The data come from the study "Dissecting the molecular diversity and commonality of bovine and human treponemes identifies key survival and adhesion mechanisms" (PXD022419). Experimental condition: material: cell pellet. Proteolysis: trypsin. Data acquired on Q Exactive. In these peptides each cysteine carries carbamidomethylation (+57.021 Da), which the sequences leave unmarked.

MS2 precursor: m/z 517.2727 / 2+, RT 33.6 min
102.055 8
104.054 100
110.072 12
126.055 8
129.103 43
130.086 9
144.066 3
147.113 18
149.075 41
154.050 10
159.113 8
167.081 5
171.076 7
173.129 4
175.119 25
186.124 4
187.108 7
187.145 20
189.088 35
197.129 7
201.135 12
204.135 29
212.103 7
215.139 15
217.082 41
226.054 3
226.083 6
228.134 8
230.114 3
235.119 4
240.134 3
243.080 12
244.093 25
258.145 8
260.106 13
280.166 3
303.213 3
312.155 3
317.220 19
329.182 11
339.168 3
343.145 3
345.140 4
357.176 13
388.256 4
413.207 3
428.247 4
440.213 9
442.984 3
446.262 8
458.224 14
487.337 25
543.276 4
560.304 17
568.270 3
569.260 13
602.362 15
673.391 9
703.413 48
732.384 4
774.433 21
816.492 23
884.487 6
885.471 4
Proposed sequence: MQTINELGK [0.99]
Formula: C43H76N12O15S
Calculated mass: 1032.5274 Da
Error: +3.4 ppm
Explained intensity: 44%
Bond coverage: 7 of 8
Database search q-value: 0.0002
Protein: AMP-binding enzyme (FUT82_16200, A0A0B7GZZ9)
Protein positions: 1-9
Observed mass: 1032.531 Da
Order not fixed by the main ion series: M1-Q2
Assignments: 147.11 [y1] | 204.14 [y2] | 317.22 [y3] | 446.26 [y4] | 560.30 [y5] | 673.39 [y6] | 774.43 [y7] | 260.11 [b2] | 129.10 [y1-H2O] | 130.09 [y1-NH3] | 186.12 [y2-H2O] | 187.11 [y2-NH3] | 428.25 [y4-H2O] | 543.28 [y5-NH3] | 884.49 [y8-H2O] | 885.47 [y8-NH3] | 243.08 [b2-NH3] | 343.15 [b3-H2O] | 329.18 [internal TIN] | 339.17 [internal INE-H2O] | 357.18 [internal INE] | 458.22 [internal TINE] | 102.06 [E immonium] | 104.05 [M immonium]
Probable co-eluting peptide: SELTDALKR, 2+, precursor 516.79. Ions: 175.12 [y1] | 217.08 [b2] | 303.21 [y2] | 487.34 [y4] | 602.36 [y5] | 703.41 [y6] | 816.49 [y7]